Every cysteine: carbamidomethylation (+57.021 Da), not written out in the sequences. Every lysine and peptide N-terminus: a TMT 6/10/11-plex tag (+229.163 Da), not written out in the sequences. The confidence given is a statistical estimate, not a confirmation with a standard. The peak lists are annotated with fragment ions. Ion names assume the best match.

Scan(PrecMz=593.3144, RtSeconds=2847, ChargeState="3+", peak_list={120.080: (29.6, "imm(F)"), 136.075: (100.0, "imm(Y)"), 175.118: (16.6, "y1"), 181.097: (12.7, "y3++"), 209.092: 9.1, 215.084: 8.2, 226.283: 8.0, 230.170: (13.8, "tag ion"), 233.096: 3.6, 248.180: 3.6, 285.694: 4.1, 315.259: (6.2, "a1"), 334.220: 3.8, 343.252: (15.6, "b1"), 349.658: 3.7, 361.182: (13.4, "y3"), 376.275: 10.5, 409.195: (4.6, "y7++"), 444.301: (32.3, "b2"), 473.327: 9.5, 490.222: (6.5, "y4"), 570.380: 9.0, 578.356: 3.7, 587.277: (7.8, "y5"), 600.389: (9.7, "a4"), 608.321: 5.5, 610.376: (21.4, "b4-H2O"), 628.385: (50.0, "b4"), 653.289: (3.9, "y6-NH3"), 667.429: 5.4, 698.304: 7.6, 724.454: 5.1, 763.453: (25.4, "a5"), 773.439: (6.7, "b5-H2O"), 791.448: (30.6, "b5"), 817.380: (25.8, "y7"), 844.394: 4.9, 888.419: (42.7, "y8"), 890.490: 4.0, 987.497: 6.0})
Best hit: ITPSYVAFT[Dehydrated]PEGER
Confidence: 90%
Bonds covered: 10 of 13
Organism: Homo sapiens

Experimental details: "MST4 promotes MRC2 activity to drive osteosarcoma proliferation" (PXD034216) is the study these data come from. The material is from Homo sapiens. Cell pellets lysed in SDT buffer, FASP trypsin digestion, TMT 6-plex labelling, high-pH reverse-phase fractionation, nanoLC C18 separation, Orbitrap data-dependent top10 HCD acquisition in positive mode. Recorded for this sample: strain: SaOS-2; material: osteosarcoma cells; tmt mix: MST4 overexpression and empty vector control, three replicates each. enzyme=trypsin. Fragmentation by HCD; spectra measured on Orbitrap Fusion.